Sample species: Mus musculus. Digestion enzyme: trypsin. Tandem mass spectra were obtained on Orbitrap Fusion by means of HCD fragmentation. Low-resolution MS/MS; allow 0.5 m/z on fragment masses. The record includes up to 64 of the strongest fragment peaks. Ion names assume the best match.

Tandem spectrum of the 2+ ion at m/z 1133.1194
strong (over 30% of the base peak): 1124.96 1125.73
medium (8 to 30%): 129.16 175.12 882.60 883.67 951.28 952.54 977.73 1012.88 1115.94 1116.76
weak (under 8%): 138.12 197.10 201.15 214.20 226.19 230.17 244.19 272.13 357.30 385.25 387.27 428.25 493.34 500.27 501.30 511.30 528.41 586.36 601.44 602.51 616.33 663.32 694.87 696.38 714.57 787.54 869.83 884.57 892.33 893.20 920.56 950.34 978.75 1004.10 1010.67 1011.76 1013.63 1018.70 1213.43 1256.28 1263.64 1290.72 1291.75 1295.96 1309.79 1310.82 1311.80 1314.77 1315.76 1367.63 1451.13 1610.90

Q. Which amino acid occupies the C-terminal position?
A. Arginine [R].

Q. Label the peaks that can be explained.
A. 175.12 y(1), 214.20 a(2), 387.27 y(3), 511.30 b(5)-NH3, 528.41 b(5), 601.44 y(5), 696.38 b(7)-NH3, 714.57 y(6), 882.60 y(8), 883.67 b(18)^2, 1010.67 y(10), 1012.88 y(20)^2, 1309.79 y(13)

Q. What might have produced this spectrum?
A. QIANTKGNENANGAPAITLLVR (prob. 99%)

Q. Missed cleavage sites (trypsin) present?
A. The missed-cleavage count is 1, with no cut after K6.

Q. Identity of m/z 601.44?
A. Ion: y(5). m/z: 601.44. Corresponds to the last 5 residues (TLLVR), charge 1+.

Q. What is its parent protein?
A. FACT complex subunit SPT16 (Supt16h, Q920B9), residues 87 to 108; number of other genes with the same peptide: 1.

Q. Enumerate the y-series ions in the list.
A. y1, y3, y5, y6, y8, y10, y13 and y20.